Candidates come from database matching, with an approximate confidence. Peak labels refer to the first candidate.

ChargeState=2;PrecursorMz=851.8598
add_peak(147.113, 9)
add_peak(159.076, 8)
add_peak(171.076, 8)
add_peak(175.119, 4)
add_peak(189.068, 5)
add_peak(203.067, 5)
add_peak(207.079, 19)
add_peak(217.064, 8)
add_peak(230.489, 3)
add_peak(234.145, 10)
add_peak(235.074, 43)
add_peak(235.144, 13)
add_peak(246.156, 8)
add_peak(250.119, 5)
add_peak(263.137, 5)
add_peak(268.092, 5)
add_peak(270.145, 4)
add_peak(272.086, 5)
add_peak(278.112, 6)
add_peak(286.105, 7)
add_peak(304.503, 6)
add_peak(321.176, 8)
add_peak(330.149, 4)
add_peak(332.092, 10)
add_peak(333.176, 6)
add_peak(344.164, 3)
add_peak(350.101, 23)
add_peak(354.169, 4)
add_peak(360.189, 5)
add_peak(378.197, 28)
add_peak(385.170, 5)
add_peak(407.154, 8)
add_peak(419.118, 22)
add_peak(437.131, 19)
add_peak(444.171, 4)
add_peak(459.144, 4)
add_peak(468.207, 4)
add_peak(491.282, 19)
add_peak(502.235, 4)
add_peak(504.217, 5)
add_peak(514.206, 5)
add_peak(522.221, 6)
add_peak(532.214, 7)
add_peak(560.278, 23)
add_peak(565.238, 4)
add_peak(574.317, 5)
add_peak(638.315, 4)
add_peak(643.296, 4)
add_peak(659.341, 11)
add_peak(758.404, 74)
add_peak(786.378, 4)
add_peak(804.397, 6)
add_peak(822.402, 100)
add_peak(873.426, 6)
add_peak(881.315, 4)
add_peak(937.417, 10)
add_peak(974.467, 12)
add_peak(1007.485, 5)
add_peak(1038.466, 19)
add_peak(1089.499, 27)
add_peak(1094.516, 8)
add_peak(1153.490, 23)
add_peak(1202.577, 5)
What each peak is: 147.11 is y1, 171.08 is b2-CH4SO, 203.07 is int(SD), 207.08 is a2, 217.06 is b2-H2O, 234.15 is y2, 235.07 is b2, 286.11 is b3-CH4SO, 321.18 is y3, 332.09 is b3-H2O, 350.10 is b3, 360.19 is y4-H2O, 378.20 is y4, 419.12 is b4-H2O, 437.13 is b4, 491.28 is y5, 502.24 is int(PSM(ox)LG), 532.21 is b5-H2O, 574.32 is y6-CH4SO, 638.32 is y6, 758.40 is y8-CH4SO, 804.40 is y8-H2O, 822.40 is y8, 873.43 is y9-CH4SO, 881.32 is b8, 937.42 is y9, 1038.47 is y10, 1089.50 is y11-CH4SO, 1153.49 is y11
Assignment: M(ox)SDSLDTDPSM(ox)LGSSK 99%
Modifications: oxidation on M1 and oxidation on M11 | Molecular formula: C66H111N17O31S2 | Calculated mass: 1701.7073 Da | Precursor error: -1.3 ppm | Matched intensity: 72% | Backbone bonds with an ion: 13 of 15 | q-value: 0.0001 | Organism: Homo sapiens | Measured neutral mass: 1701.705 Da | Residues the ladder does not order: M1-S2, P9-S10

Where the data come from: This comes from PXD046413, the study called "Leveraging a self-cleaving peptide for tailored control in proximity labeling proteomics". Biological source: Homo sapiens. Conditions of this sample: material: cells; extract: streptavidin pull-down of biotinylated proteins. Proteins were subjected to digestion with trypsin. The instrument used was Q Exactive HF. Charge deconvolution was applied to those fragments whose charge was readable.